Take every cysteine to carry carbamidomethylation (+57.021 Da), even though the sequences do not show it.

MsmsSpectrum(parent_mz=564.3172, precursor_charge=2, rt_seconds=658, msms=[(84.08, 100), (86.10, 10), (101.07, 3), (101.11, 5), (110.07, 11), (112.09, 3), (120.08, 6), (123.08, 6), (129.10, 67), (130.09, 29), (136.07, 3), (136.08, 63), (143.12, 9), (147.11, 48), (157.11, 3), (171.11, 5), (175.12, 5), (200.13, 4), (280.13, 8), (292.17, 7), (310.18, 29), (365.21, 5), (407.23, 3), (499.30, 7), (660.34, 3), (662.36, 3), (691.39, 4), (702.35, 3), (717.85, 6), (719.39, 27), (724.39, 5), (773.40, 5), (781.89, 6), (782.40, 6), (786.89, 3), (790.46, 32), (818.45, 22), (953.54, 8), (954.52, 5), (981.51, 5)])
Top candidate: RVATAYGVYK
Confidence in the match: 99%
Modifications: none
Cleavages seen: 5 of 9
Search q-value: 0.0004
Protein match: thioredoxin-dependent peroxiredoxin (bcp, A0A0K2GAH9)
Location: 99-108
Observed mass: 1126.620 Da
Ion assignments: y1 (147.11), y2 (310.18), b5 (499.30), b6 (662.36), b7 (719.39), b8 (818.45), b9 (981.51), y1-H2O (129.10), y1-NH3 (130.09), y2-H2O (292.17), b7-NH3 (702.35), a7 (691.39), a8 (790.46), internal VA-CO (143.12), internal VA (171.11), immonium K-NH3 (84.08), immonium K (101.11), immonium R-NH3 (112.09), immonium Y (136.08)

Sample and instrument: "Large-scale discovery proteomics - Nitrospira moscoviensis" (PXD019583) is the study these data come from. The specimen is from Nitrospira moscoviensis. Sample conditions: strain: M-1; genome: NZ_CP011801.1; material: cells; medium: NOB mineral salts medium with nitrite; setting: membrane bioreactor, steady state; extract: membrane protein fraction (DDM solubilised). Proteolysis: trypsin. These spectra were measured on Q Exactive.